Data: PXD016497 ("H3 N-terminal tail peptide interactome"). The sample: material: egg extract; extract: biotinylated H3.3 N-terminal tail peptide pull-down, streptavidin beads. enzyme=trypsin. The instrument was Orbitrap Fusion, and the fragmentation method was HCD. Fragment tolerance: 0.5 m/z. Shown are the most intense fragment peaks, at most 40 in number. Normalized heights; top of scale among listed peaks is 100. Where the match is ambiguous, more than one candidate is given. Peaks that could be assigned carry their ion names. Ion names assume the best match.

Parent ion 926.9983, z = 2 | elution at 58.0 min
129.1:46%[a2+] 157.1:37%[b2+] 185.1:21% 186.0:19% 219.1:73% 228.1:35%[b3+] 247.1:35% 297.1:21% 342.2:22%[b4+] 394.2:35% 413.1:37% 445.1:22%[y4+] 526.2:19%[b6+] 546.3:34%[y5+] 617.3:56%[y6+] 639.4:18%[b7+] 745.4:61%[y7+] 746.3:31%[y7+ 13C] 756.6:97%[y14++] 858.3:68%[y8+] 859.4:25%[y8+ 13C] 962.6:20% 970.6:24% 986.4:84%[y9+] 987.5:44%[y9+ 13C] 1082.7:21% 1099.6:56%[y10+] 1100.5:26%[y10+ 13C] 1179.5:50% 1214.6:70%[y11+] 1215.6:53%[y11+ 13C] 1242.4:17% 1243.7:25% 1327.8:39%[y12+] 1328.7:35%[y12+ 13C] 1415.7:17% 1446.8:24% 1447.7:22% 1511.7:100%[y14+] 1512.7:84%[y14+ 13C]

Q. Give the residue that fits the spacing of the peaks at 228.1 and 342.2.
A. Between the peaks lies a gap of 114.1, matching asparagine (N), for which the residue mass is 114.0.

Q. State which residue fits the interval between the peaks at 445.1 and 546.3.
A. The interval measures 101.2 and matches threonine (T), residue mass 101.0.

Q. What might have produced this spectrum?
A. GVANPSLDIQLQATQAAR (confidence 99%)

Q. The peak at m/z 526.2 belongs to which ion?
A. Peak m/z 526.2 -> b6+: the first 6 residues (GVANPS), charge 1+.

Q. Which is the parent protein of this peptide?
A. Importin subunit alpha (kpna2.S, Q7ZX00), residues 81 to 98 (other genes whose proteins hold it: 1).